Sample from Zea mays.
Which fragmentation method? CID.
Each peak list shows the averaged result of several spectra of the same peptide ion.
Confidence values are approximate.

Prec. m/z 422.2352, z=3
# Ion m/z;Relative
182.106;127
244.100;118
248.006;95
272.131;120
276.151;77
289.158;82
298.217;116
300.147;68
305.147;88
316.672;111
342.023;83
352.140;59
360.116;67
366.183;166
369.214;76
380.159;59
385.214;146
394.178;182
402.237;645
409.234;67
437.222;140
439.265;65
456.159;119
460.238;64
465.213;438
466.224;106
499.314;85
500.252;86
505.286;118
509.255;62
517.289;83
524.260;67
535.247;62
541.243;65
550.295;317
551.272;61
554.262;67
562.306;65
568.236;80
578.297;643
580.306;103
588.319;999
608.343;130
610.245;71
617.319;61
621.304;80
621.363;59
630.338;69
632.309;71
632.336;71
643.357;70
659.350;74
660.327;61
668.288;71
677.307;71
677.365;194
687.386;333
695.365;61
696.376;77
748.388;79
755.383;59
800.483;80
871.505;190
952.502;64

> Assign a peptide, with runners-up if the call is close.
{"AANHALVWINR": "99%"}

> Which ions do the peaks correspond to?
mz,ion
272.131,y2-NH3+
289.158,y2+
366.183,a4+
385.214,y3-NH3+
394.178,b4+
402.237,y3+
437.222,a5+
465.213,b5+
466.224,b5+ isotope
550.295,a6+
578.297,b6+
588.319,y4+
659.350,b7-H2O+
677.365,b7+
687.386,y5+
871.505,y7+

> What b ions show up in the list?
b4, b5, b6 and b7.

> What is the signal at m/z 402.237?
The peak at m/z 402.237 is assigned to y3+, which represents the last 3 residues (INR), charge 1+.